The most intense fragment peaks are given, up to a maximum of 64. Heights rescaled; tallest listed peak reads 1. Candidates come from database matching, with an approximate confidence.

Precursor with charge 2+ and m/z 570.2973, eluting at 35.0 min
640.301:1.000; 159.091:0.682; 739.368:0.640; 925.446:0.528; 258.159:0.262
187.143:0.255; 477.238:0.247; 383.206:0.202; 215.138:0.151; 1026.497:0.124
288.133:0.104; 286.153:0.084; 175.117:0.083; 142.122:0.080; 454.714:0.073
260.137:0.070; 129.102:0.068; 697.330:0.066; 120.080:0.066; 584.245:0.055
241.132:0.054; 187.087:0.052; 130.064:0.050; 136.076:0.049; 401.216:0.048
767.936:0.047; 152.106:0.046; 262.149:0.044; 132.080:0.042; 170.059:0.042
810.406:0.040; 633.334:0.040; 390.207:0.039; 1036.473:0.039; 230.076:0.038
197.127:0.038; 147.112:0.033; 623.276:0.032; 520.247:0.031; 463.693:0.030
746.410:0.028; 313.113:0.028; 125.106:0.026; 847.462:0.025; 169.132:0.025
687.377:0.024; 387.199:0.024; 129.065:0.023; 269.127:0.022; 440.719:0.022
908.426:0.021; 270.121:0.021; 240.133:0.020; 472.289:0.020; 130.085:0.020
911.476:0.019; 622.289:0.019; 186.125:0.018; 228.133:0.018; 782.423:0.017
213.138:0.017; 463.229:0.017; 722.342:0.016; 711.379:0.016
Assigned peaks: 640.301 = y5 | 159.091 = imm W | 739.368 = y6 | 925.446 = y7 | 258.159 = int WV-28 | 187.143 = a2 | 477.238 = y4 | 383.206 = b3-18 | 215.138 = b2 | 1026.497 = y8 | 288.133 = int TW | 286.153 = int WV | 175.117 = y1 | 454.714 = y7-17^2+ | 260.137 = int TW-28 | 136.076 = imm Y | 401.216 = b3 | 262.149 = y2 | 390.207 = y3 | 197.127 = b2-18 | 623.276 = y5-17 | 387.199 = int TWV | 908.426 = y7-17 | 270.121 = int TW-18 | 622.289 = y5-18 | 463.229 = y7^2+ | 722.342 = y6-17
Best candidate: LTWVYSQSR
Estimated probability: 0.99
Modified residues: none
Molecular formula: C52H78N14O15
Calculated monoisotopic mass: 1138.5771 Da
Matched intensity: 79%
Cleavages seen: 8 of 8
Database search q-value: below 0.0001
Protein's organism: Caenorhabditis elegans

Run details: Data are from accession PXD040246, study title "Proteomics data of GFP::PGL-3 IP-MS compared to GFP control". The biological source of the sample is Caenorhabditis elegans. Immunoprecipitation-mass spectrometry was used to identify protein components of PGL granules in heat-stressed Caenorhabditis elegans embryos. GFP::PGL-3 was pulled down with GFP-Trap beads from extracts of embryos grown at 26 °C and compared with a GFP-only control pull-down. The sample: material: embryos; treatment: heat stress (26 °C); extract: GFP-Trap immunoprecipitation. The protein sample was treated with trypsin for digestion. MS/MS on Orbitrap Exploris 480, fragmentation by HCD.